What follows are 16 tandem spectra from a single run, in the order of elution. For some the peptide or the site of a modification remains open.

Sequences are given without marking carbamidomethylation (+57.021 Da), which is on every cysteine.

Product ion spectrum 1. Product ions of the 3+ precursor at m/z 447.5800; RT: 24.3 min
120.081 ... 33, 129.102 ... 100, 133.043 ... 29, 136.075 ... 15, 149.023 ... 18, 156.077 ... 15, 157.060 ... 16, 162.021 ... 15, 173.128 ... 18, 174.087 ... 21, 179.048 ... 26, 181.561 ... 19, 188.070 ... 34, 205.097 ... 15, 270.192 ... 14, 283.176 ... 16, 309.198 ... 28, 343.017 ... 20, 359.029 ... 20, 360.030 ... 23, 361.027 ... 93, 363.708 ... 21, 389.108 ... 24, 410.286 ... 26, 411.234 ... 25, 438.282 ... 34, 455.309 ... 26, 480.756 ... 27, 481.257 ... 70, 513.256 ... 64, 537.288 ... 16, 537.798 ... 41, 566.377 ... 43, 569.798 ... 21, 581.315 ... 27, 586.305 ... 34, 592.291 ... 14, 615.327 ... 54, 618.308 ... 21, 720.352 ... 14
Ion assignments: 615.33 y6; 566.38 b5; 438.28 b4; 133.04 Imm-C(cam); 410.29 a4; 363.71 b6²⁺; 205.10 y1; 270.19 b2
Candidate: RLPAKCPGKGAW [0.90]
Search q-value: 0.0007; Stretches of unproven order: R1-L2, P3-A4, P7-A11

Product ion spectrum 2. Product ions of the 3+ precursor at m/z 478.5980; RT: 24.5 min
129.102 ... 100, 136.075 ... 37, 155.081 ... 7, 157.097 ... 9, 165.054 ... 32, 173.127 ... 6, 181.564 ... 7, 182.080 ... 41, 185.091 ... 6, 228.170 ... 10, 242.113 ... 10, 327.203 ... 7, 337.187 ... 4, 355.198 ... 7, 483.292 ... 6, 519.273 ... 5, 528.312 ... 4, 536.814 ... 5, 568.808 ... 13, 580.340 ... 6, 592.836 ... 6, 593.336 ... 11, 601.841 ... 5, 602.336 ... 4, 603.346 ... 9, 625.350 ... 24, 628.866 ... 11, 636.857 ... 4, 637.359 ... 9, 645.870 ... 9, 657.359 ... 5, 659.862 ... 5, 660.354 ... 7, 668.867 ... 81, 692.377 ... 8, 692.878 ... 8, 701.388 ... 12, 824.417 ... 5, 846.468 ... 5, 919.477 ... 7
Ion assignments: 668.87 y12²⁺; 625.35 y11²⁺; 568.81 y10²⁺; 593.34 b11²⁺; 157.10 a2; 660.35 y12-NH3²⁺; 185.09 b2; 659.86 y12-H2O²⁺; 824.42 y7; 519.27 y9²⁺
Candidate: PSIVGRPRHQGVM [0.90]
Stretches of unproven order: G5-R6, P7-G11, V12-M13

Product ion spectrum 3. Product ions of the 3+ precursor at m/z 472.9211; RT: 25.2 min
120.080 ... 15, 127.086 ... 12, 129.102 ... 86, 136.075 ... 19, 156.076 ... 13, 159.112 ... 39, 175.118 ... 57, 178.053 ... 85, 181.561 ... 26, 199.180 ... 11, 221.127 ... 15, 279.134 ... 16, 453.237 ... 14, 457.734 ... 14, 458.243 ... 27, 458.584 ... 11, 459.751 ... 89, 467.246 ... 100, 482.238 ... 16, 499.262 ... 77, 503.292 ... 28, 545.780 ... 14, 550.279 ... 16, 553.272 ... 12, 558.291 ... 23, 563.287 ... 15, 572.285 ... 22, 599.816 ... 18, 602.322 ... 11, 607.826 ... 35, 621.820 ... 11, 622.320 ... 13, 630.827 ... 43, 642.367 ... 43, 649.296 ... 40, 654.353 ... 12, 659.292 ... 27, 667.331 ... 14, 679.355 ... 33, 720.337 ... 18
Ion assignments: 467.25 p-NH3³⁺; 459.75 y7²⁺; 499.26 b5; 175.12 y1; 642.37 y5-NH3; 630.83 y11²⁺; 503.29 y4; 659.29 b6; 572.29 b10²⁺; 482.24 b5-NH3; 563.29 b10-H2O²⁺; 545.78 y9²⁺; 457.73 b8²⁺; 622.32 y11-NH3²⁺; 602.32 y10²⁺; 621.82 b11²⁺
Candidate: RGIGDCVRQTVR [0.99]
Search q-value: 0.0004; Stretches of unproven order: G4-D5, V7-R8, Q9-T10

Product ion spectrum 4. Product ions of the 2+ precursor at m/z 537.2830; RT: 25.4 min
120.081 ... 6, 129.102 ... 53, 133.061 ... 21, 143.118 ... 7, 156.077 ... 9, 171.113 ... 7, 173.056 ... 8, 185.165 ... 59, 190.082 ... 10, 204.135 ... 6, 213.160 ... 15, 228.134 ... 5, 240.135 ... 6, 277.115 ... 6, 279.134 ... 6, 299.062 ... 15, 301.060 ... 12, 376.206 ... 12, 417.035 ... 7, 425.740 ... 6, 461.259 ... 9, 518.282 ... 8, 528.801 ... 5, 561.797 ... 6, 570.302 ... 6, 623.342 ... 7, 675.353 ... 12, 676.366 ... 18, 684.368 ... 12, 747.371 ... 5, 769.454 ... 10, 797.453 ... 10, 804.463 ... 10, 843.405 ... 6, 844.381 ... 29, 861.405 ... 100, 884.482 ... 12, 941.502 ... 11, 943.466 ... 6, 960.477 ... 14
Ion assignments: 861.41 y8; 185.17 a2; 844.38 y8-NH3; 133.06 y1; 213.16 b2; 960.48 y9; 684.37 b6; 884.48 b8; 941.50 b9; 797.45 b7; 190.08 y2; 769.45 a7; 173.06 y2-NH3; 843.41 y8-H2O; 277.12 y3
Candidate: LVGEREISGN [0.99]
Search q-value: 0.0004; Stretches of unproven order: G3-E6

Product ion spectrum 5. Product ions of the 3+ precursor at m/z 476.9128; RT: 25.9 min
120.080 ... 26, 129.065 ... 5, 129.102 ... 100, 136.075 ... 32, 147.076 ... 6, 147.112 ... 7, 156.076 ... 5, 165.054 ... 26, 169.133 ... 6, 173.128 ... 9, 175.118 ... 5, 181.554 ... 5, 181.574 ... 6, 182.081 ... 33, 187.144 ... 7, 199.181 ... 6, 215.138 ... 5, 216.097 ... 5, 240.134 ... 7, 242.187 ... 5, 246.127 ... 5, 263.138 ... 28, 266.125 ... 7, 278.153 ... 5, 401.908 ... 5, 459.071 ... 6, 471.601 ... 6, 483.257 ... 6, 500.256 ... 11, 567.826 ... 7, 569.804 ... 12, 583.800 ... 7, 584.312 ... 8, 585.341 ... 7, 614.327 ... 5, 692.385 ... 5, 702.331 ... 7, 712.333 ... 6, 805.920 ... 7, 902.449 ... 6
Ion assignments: 120.08 Imm-F; 500.26 y8²⁺; 702.33 y5; 902.45 y7; 175.12 y1
Candidate: TKEAPSIENHFR [0.80]; other [0.20]

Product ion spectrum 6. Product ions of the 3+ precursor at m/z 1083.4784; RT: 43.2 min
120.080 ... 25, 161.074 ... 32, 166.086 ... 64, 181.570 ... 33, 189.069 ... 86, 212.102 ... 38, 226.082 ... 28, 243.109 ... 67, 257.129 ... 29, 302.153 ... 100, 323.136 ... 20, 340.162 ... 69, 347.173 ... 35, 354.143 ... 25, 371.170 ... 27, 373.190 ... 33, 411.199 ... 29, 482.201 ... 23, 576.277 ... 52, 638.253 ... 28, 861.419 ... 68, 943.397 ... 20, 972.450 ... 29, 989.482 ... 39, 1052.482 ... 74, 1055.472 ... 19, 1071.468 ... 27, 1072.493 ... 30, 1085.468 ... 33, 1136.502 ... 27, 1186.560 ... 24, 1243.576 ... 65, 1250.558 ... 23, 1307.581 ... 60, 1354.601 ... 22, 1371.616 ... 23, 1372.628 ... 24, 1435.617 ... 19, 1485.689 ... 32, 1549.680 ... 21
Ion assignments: 302.15 b3; 189.07 b2; 340.16 internal PNQ; 861.42 y7; 243.11 internal QN; 1243.58 y11-CH4SO; 166.09 y1; 1307.58 y11; 576.28 y5; 989.48 y8; 212.10 internal PN; 347.17 y3-H2O; 373.19 b4; 1085.47 b11-NH3; 1485.69 y13-CH4SO; 161.07 a2; 411.20 internal PNQA; 972.45 y8-NH3; 371.17 internal QQN; 120.08 Imm-F; 1186.56 y10-CH4SO; 1250.56 y10; 1549.68 y13
Candidate: GMLASQQNQSGPSGNNQNQGNM[Oxidation]QREPNQAF [0.90]
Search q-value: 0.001; Stretches of unproven order: G1-M2, S5-Q17, N18-Q19, N21-M22, R24-E25, P26-A29

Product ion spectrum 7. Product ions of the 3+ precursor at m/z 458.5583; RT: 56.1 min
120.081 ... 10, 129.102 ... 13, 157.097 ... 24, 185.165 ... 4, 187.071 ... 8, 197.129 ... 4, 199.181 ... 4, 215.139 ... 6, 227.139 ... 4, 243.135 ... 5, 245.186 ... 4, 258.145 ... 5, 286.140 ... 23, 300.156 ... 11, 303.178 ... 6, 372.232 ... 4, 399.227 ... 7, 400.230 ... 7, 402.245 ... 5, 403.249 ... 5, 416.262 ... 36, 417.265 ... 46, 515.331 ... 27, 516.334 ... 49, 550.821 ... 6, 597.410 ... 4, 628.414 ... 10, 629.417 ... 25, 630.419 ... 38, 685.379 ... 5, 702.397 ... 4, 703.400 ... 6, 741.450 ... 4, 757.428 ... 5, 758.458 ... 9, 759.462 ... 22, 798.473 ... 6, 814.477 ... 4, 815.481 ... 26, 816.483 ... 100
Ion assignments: no assignments
Candidate: not identified

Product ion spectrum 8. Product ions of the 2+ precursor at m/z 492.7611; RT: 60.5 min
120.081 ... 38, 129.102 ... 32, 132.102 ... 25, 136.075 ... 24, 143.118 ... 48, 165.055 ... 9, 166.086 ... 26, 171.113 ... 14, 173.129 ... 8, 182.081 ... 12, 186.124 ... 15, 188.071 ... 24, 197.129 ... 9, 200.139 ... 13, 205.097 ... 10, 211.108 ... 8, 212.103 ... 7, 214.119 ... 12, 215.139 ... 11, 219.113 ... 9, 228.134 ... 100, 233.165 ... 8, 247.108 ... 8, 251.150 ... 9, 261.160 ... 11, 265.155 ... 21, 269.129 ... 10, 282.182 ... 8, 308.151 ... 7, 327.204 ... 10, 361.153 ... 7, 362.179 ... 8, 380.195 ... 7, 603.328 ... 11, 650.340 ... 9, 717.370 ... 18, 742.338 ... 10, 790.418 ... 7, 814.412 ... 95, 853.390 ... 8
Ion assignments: no assignments
Candidate: no peptide assigned

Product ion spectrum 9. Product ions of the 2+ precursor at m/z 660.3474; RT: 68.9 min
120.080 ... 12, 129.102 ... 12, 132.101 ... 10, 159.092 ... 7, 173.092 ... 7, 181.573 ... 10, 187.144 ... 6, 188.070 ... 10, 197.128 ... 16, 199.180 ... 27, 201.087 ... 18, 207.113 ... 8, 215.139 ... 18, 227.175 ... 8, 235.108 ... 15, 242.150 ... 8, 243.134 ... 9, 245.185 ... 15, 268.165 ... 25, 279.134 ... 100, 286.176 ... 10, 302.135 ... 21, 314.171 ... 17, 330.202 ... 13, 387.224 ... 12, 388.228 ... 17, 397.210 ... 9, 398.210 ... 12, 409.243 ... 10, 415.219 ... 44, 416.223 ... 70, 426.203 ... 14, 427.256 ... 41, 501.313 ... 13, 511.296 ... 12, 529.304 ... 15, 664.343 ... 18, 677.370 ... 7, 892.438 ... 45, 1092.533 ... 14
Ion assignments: 892.44 b8; 427.26 y4; 215.14 y2-H2O; 664.34 b6; 330.20 y3; 409.24 y4-H2O; 132.10 y1; 242.15 b2
Candidate: IQVGHEPMPPTL via the M+1 peak [0.90]
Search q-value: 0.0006; Stretches of unproven order: I1-Q2, V3-E6, P7-M8, P10-T11

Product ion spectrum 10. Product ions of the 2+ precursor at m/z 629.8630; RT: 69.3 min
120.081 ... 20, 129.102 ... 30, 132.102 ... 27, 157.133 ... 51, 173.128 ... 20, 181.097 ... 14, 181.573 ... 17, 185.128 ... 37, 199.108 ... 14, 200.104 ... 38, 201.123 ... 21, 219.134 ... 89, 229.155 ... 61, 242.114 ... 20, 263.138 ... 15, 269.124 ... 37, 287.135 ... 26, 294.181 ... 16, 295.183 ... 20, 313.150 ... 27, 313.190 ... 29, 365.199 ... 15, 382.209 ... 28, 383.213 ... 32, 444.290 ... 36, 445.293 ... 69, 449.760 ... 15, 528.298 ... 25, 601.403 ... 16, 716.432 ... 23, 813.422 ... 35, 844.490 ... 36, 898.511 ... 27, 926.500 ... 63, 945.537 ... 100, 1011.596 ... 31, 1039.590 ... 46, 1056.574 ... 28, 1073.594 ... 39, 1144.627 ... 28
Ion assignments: 945.54 y8; 219.13 y2; 926.50 b8; 157.13 a2; 1039.59 b9; 1073.59 y9; 200.10 internal AQ; 185.13 b2; 844.49 y7; 813.42 b7; 1011.60 a9; 313.19 b3; 1056.57 y9-NH3; 1144.63 y10; 132.10 y1; 898.51 a8; 528.30 y9-H2O²⁺; 716.43 y6; 201.12 y2-H2O; 601.40 y5
Candidate: LAQTQDRLISL via the M+1 peak [0.99]
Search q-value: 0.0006; Stretches of unproven order: none

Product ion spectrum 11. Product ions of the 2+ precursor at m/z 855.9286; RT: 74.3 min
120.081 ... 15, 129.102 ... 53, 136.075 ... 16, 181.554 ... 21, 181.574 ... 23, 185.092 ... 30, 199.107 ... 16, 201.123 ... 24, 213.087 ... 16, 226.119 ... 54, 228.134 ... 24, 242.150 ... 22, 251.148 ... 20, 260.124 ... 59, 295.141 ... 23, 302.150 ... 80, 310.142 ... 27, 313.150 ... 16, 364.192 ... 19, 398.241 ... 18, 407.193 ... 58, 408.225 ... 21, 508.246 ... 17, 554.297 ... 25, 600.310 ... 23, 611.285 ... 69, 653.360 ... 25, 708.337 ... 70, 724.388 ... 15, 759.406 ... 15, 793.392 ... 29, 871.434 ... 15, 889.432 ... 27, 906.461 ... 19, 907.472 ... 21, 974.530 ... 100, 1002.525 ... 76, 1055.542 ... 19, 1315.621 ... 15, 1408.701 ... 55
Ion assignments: 974.53 a9; 302.15 y2; 1002.53 b9; 708.34 y6; 611.29 y5; 407.19 internal PPPD; 1408.70 b13; 889.43 b8; 310.14 internal PPD; 600.31 b5; 871.43 b8-H2O
Candidate: RTQVDTSTLPPPDPW via the M+1 peak [0.90]
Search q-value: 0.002; Stretches of unproven order: R1-D5, T6-T8, P11-D13, P14-W15

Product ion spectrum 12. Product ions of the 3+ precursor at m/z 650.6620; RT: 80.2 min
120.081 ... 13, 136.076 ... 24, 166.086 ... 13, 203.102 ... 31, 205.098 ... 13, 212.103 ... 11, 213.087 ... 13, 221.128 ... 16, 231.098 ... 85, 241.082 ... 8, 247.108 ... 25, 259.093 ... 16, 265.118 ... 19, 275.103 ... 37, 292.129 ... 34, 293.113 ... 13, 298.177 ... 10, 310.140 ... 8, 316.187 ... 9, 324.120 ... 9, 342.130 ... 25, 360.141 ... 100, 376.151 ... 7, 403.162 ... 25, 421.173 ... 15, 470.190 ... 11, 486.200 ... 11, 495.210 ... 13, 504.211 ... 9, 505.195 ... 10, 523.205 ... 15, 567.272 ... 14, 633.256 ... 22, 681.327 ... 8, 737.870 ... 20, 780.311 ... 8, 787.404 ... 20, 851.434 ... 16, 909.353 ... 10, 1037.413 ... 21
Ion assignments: 787.40 y14²⁺; 737.87 y13²⁺; 851.43 y15²⁺; 221.13 a2; 567.27 y10²⁺; 120.08 Imm-F; 681.33 y12²⁺
Candidate: TFQVIIDGREFPEGEGR [0.90]
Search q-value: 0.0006; Stretches of unproven order: T1-F2, I6-D7, G8-R17

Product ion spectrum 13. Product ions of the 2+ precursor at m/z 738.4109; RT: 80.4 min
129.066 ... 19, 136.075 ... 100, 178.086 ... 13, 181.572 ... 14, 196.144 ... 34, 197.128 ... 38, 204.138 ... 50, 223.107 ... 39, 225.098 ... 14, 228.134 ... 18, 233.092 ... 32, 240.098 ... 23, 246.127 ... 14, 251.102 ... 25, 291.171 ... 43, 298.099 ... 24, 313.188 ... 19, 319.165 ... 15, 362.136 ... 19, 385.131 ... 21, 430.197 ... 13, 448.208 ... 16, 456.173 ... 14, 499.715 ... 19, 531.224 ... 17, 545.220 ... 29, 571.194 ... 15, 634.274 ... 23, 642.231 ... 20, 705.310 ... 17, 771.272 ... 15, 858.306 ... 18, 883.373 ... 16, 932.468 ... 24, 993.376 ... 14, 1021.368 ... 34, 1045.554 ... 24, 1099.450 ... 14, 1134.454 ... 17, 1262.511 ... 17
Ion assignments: 932.47 b10; 1045.55 b11; 313.19 y3-H2O
Candidate: GEGKSTTTIGLVQAL via the M+1 peak [0.30]; other [0.70]

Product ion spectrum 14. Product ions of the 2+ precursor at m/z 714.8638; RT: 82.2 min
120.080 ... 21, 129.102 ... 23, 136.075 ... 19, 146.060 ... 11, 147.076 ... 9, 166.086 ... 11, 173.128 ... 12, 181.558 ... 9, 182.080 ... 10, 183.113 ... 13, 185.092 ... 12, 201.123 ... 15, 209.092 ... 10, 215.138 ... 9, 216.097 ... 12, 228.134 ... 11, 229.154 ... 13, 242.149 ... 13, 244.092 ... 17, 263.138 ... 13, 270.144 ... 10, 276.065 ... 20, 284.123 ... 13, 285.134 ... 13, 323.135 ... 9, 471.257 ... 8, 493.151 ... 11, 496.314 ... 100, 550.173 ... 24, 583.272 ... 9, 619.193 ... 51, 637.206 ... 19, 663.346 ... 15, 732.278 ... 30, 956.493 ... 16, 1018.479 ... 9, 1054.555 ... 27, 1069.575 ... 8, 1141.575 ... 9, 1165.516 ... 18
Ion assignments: 120.08 Imm-F; 956.49 y8; 201.12 b2; 183.11 b2-H2O; 173.13 a2; 166.09 y1; 270.14 b3-H2O
Candidate: VTSPSPDNLHTLF via the M+1 peak [0.80]; other [0.20]

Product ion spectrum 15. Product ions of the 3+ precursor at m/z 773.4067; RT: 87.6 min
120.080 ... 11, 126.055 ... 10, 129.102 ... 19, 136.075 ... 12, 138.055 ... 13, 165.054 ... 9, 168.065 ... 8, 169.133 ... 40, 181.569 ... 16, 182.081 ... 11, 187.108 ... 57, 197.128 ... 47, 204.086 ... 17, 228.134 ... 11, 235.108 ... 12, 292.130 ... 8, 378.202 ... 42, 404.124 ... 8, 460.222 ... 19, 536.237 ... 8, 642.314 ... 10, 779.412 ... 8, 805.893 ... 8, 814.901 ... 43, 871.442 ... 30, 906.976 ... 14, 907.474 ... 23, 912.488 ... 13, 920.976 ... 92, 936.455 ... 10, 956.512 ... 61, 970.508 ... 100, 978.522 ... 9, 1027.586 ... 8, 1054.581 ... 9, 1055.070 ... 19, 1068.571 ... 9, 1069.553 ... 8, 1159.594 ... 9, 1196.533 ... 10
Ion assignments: 970.51 b18²⁺; 920.98 b17²⁺; 187.11 internal VS; 197.13 internal VP; 814.90 b15²⁺; 378.20 y3; 169.13 internal VP-CO; 871.44 b16²⁺; 136.08 Imm-Y; 182.08 y1; 1159.59 y10-NH3; 1068.57 b20²⁺; 805.89 b15-H2O²⁺
Candidate: EVSGRIEAIEGSREDIVVPVY via the M+1 peak [0.90]
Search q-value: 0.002; Stretches of unproven order: E1-D15, P19-V20

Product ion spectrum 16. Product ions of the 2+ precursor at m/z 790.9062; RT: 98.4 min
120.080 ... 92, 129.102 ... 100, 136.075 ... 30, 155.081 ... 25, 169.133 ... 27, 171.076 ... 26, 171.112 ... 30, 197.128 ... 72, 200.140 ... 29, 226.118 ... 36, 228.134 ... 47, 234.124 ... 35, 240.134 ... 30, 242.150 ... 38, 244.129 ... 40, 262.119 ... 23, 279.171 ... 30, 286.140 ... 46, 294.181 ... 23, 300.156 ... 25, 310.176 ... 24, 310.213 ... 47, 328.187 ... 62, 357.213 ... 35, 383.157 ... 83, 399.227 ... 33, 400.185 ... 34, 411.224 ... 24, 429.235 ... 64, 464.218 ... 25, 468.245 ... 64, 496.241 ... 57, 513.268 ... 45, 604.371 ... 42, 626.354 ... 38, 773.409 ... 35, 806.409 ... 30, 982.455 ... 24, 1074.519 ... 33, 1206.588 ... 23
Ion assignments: 120.08 Imm-F; 468.25 b4-NH3; 244.13 b2; 226.12 b2-H2O; 357.21 b3; 300.16 internal IAD; 982.46 y8; 294.18 y2; 1206.59 y10-NH3
Candidate: DKIQIADLMEEKF via the M+1 peak [0.80]; other [0.20]

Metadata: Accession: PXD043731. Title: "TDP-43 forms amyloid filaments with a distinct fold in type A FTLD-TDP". The sample analysed here came from Homo sapiens. The study determines cryo-EM structures of assembled TDP-43 filaments from prefrontal cortex of individuals with type A FTLD-TDP. Mass spectrometry of the sarkosyl-insoluble, pronase-treated filament fraction was used to identify post-translational modifications of assembled TDP-43. The two runs are STAGE-tip fractions of chymotryptic digests; there is no control group. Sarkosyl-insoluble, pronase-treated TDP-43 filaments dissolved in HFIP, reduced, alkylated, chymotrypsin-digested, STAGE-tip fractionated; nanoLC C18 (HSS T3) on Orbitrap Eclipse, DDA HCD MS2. The protein sample was treated with chymotrypsin for digestion. Fragment spectra were generated by HCD and measured on Orbitrap Eclipse.